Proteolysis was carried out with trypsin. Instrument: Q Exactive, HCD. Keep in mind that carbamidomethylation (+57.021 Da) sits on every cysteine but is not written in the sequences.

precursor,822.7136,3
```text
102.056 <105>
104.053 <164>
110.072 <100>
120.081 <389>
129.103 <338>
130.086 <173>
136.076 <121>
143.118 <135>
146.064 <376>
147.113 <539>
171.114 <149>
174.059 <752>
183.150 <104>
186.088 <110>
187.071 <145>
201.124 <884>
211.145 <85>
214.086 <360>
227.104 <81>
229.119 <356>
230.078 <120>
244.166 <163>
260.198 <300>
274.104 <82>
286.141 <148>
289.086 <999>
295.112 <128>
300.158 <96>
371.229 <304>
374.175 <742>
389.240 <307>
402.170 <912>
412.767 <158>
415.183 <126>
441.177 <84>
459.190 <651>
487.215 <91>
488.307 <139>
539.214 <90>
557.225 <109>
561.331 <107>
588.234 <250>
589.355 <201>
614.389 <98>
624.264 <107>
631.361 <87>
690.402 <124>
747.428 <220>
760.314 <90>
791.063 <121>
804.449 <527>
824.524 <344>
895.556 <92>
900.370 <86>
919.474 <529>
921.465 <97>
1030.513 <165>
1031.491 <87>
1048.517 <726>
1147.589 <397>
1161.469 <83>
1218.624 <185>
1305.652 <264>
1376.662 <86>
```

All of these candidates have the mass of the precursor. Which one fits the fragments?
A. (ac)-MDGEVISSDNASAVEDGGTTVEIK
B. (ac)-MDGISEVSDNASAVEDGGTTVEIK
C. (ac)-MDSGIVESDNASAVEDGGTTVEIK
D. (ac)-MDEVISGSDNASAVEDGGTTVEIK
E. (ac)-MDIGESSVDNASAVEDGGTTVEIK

Answer: E, (ac)-MDIGESSVDNASAVEDGGTTVEIK. Count of matched b and y ions: 16 for A, 17 for B, 16 for C, 16 for D and 19 for E.

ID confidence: 99%
Annotation: 102.06 (imm. E); 104.05 (imm. M); 129.10 (y1-18); 130.09 (y1-17); 143.12 (internal-IG-28); 146.06 (a1); 147.11 (y1); 171.11 (internal-IG); 174.06 (b1); 186.09 (internal-NA); 187.07 (internal-GE); 201.12 (internal-TV); 229.12 (internal-DI); 230.08 (internal-DN); 260.20 (y2); 274.10 (internal-GES); 286.14 (internal-DIG); 289.09 (b2); 300.16 (internal-IGE); 371.23 (y3-18); 374.18 (a3); 389.24 (y3); 402.17 (b3); 415.18 (internal-DIGE); 441.18 (b4-18); 459.19 (b4); 488.31 (y4); 588.23 (b5); 589.36 (y5); 690.40 (y6); 747.43 (y7); 804.45 (y8); 919.47 (y9); 1030.51 (y10-18); 1031.49 (y10-17); 1048.52 (y10); 1147.59 (y11); 1161.47 (b11); 1218.62 (y12); 1305.65 (y13)